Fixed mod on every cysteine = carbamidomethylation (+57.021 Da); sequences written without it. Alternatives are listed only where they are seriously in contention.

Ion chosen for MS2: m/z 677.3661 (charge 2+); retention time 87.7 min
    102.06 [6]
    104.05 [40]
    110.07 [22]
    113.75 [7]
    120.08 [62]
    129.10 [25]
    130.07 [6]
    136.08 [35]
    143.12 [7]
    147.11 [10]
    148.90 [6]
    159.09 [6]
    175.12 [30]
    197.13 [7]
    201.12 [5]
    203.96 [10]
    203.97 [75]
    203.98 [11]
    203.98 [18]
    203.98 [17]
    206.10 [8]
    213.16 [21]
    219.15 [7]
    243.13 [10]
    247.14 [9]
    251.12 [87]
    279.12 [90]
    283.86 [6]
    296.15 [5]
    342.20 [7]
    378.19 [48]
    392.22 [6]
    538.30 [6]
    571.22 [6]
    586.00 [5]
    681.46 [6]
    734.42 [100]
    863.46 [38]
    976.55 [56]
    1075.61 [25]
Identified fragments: y1 = 175.12 | y4 = 538.30 | y6 = 734.42 | y7 = 863.46 | y8 = 976.55 | y9 = 1075.61 | b2 = 279.12 | b3 = 378.19 | a2 = 251.12 | int. PV = 197.13 | int. VL = 213.16 | int. FV-CO = 219.15 | int. LE = 243.13 | int. FV = 247.14 | int. VLE = 342.20 | E immonium = 102.06 | M immonium = 104.05 | F immonium = 120.08 | Y immonium = 136.08
Interpretation: MFVLEPVSYIR
Match confidence: 0.99
Modifications: none
Share of listed intensity explained: 72%
Neutral mass: 1352.718 Da

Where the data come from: Protein cleavage by trypsin. For these measurements the instrument was Q Exactive.